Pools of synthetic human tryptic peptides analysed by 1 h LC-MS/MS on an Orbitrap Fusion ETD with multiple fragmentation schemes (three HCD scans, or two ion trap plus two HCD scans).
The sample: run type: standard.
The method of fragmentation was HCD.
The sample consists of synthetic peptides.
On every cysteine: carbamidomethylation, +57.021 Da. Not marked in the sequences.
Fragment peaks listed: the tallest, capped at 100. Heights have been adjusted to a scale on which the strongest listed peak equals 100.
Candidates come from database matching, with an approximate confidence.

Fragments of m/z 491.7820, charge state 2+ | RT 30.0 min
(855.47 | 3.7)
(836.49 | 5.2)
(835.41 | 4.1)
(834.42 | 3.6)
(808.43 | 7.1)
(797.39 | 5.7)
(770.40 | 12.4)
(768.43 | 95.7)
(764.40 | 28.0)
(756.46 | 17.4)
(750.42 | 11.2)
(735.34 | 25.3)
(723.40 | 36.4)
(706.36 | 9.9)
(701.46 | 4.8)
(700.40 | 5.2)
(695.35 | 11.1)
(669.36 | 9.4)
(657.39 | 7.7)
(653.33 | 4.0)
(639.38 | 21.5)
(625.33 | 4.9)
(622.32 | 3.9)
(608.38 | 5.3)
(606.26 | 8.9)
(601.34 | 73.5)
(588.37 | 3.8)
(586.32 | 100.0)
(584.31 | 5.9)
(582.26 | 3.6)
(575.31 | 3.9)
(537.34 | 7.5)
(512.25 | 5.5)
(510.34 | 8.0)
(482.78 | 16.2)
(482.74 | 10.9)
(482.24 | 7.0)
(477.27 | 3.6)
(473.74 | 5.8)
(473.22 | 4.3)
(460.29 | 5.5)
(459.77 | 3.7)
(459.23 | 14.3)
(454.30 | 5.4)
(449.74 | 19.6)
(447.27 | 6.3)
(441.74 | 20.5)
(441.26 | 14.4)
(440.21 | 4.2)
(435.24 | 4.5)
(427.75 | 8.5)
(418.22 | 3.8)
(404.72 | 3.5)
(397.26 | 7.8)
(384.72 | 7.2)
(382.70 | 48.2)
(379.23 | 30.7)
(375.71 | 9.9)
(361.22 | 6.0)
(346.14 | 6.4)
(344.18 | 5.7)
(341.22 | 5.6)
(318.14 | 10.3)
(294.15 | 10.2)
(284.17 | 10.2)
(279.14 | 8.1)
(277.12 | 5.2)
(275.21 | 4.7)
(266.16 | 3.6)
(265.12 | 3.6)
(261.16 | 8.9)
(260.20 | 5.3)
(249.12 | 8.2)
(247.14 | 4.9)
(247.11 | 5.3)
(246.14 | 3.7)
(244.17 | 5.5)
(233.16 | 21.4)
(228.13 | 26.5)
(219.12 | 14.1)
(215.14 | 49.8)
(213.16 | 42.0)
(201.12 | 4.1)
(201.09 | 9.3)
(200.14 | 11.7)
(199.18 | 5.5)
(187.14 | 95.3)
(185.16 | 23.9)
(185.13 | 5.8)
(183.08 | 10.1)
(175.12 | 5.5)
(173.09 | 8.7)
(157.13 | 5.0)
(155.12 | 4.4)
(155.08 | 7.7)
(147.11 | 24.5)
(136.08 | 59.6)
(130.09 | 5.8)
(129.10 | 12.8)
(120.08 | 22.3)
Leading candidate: TLEEILHK (0.99)
Modified residues: none; Formula: C44H75N11O14; Theoretical neutral mass: 981.5495 Da; Explained intensity: 28%
Annotated peaks:
* 129.10 = y1-H2O
* 130.09 = y1-NH3
* 147.11 = y1
* 187.14 = a2
* 215.14 = b2
* 266.16 = y2-H2O
* 284.17 = y2
* 344.18 = b3
* 375.71 = y6-H2O++
* 384.72 = y6++
* 397.26 = y3
* 441.26 = y7++
* 473.22 = b4
* 482.78 = parent-H2O++
* 510.34 = y4
* 639.38 = y5
* 750.42 = y6-H2O
* 768.43 = y6